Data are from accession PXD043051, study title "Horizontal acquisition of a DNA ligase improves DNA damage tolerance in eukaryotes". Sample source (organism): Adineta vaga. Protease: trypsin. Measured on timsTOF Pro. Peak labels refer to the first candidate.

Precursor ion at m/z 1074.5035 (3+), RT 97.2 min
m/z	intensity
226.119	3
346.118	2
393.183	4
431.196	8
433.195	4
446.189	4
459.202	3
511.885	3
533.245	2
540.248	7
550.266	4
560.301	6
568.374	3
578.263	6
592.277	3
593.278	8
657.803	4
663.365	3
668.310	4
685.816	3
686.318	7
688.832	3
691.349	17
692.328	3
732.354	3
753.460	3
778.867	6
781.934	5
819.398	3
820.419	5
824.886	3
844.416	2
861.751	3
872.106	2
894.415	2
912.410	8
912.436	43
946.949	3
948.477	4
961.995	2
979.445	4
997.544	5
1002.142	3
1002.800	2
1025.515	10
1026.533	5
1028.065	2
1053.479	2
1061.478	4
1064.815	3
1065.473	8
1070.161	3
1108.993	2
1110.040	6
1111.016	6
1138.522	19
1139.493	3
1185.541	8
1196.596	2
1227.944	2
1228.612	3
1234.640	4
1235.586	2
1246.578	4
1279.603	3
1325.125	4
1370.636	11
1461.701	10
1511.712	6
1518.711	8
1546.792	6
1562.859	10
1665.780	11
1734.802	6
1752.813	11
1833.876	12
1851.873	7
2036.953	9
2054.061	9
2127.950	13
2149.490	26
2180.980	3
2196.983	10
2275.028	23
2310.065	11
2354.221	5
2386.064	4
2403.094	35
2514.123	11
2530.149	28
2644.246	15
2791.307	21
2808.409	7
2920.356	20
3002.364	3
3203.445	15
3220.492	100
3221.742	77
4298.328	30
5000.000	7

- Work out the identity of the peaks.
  {"y3 +MDK": 393.183, "y4 +F": 540.248, "y5 +Q": 668.310, "y7 +PF": 912.436, "y8 +L": 1025.515, "y9 +C(+57.02)": 1185.541, "y9(2+)": 593.278, "y11 +GQ": 1370.636, "y11(2+)": 685.816, "y13(2+) +SV": 778.867, "y18": 2127.950, "y19 +F": 2275.028, "y20 +Q": 2403.094, "y22 +LQ": 2644.246, "y23 +F": 2791.307, "y24 +E": 2920.356, "b4": 431.196, "b5 +F": 578.263, "b6 +L": 691.349, "b7 +Q": 819.398, "b13": 1518.711, "b14 +F": 1665.780, "b15 +S": 1752.813, "b16 +V": 1851.873, "b18 +GQ": 2036.953, "b19 +C(+57.02)": 2196.983, "b20 +L": 2310.065, "y7-H2O": 894.415, "y20-NH3": 2386.064, "y21-NH3": 2514.123, "y25-NH3": 3002.364, "b14-NH3(2+)": 824.886, "b15-H2O": 1734.802, "b16-H2O": 1833.876, "GQC(+57.02) internal": 346.118, "GQC(+57.02)L internal": 459.202}

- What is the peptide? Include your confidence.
  * MAVEFLQQFTDHAFSVGQC(+57.02)LPFQFMDK (prob. 0.99)

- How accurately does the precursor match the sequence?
  +2.1 ppm, based on a calculated m/z of 1074.5013.

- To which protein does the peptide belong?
  Vesicle-fusing ATPase (XAT740_LOCUS33458, A0A815K413, Adineta ricciae), residues 187 to 213; number of other genes with the same peptide: 2.